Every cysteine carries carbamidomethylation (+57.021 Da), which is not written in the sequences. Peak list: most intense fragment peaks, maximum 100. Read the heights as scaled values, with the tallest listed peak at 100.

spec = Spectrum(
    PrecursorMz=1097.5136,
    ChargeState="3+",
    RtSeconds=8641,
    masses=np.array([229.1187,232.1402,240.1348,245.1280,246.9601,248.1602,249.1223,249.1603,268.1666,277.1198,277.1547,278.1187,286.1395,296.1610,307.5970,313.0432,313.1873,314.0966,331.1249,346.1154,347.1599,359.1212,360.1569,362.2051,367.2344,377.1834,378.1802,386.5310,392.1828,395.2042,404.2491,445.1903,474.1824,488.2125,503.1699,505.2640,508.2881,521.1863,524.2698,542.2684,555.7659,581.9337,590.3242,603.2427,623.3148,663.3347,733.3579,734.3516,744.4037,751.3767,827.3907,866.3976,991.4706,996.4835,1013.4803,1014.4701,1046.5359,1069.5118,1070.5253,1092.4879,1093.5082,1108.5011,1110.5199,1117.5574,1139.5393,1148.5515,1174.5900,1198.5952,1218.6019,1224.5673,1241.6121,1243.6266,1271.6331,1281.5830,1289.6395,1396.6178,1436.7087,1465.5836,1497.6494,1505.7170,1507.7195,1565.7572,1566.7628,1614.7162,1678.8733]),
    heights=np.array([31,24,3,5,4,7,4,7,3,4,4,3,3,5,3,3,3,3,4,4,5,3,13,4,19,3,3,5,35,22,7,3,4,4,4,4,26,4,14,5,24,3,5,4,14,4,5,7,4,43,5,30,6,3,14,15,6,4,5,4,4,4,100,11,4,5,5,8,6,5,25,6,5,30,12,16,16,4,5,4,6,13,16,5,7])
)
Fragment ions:
232.1402 y2 +GR
395.2042 y3 +Y
508.2881 y4 +I
623.3148 y5 +D
751.3767 y6 +Q
866.3976 y7 +D
1013.4803 y8 +F
1110.5199 y9 +P
555.7659 y9 2+
1224.5673 y10 +N
1281.5830 y11 +G
1396.6178 y12 +D
1497.6494 y13 +T
229.1187 b2 +DL
392.1828 b3 +Y
505.2640 b4 +L
663.3347 b6 +AS
1046.5359 b9 +VFH
1117.5574 b10 +A
1218.6019 b11 +T
1289.6395 b12 +A
1436.7087 b13 +F
1565.7572 b14 +E
1678.8733 b15 +L
1139.5393 b21 2+
378.1802 y3-NH3
733.3579 y6-H2O
734.3516 y6-NH3
1093.5082 y9-NH3
744.4037 b7-H2O
1271.6331 b12-H2O
996.4835 b18-H2O 2+
245.1280 int PF
249.1223 int FE-CO
249.1603 int LY-CO
277.1198 int FE
277.1547 int LY
359.1212 int DQD
360.1569 int PFD
445.1903 int LDTD
488.2125 int PFDQ
603.2427 int PFDQD
1566.7628 b14 isotope
What it could be:
* DLYLASVFHATAFELDTDGNPFDQDIYGR | high, 99%
Chemical formula: C149H212N36O49 | Calculated mass: 3289.5204 Da | Precursor error: -0.4 ppm | Explained intensity: 71% | Bond coverage: 23 of 28 | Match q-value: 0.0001 | Source protein: Serpin H1 (SERPINH1, P50454) | Position in protein: 345-373 | Order taken from the database: D1-L2, A5-S6, V7-H9, G28-R29

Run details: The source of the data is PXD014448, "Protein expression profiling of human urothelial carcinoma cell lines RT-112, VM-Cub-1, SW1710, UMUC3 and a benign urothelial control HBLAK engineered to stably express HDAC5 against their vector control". Species sampled: Homo sapiens. Recorded for this sample: strain: HBLAK; material: cultured cells; genotype: empty vector control; health: benign urothelial; medium: CnT-Prime epithelial culture medium. Protease for the digest: trypsin. Peptides were fragmented with HCD and the spectra were recorded on Q Exactive.